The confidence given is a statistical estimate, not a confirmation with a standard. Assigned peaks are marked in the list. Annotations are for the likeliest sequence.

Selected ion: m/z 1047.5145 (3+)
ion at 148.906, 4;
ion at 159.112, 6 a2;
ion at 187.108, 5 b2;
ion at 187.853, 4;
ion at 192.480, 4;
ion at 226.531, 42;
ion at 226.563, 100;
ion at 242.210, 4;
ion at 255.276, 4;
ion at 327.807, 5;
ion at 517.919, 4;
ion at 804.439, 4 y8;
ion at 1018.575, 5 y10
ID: SVSVTYGSGSFRGEEYTDTVTLGDGLTITK
P(correct): 60%
Competing matches: none of these [40%]
Measured neutral mass: 3139.522 Da

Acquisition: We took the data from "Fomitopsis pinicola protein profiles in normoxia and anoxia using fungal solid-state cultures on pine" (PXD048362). The sample analysed here came from Fomitopsis pinicola. The protein sample was treated with trypsin for digestion. The instrument was Orbitrap Exploris 480.